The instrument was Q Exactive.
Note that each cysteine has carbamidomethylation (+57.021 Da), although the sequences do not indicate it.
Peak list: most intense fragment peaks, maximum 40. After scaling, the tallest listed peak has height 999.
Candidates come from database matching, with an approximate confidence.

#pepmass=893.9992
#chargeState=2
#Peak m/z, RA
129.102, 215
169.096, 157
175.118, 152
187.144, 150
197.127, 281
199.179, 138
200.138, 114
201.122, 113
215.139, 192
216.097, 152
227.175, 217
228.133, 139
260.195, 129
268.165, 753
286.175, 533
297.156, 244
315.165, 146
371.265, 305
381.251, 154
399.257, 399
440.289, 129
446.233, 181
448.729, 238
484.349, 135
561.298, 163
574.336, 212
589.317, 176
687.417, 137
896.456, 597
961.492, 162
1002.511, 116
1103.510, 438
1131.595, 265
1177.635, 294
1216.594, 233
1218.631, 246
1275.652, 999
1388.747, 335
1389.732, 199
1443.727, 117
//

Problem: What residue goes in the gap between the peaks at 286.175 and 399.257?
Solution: The spacing of 113.082 matches leucine or isoleucine (L/I), whose residue mass is 113.084.

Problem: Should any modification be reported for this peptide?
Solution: No, nothing to report.

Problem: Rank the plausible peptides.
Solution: LTALLGSGLNCLGAWIK
Confidence: high

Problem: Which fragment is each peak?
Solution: y1-H2O+ = 129.102, a2+ = 187.144, b2-H2O+ = 197.127, LL-CO internal = 199.179, LN-CO internal = 200.138, b2+ = 215.139, LL internal = 227.175, LN internal = 228.133, y2+ = 260.195, b3-H2O+ = 268.165, b3+ = 286.175, LGSG internal = 315.165, a4+ = 371.265, b4-H2O+ = 381.251, b4+ = 399.257, y5+ = 574.336, y6+ = 687.417, y8+ = 961.492, y10+ = 1131.595, y11+ = 1218.631, y12+ = 1275.652, y13+ = 1388.747, y13+ M+1 = 1389.732

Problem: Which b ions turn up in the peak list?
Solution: b2, b3 and b4.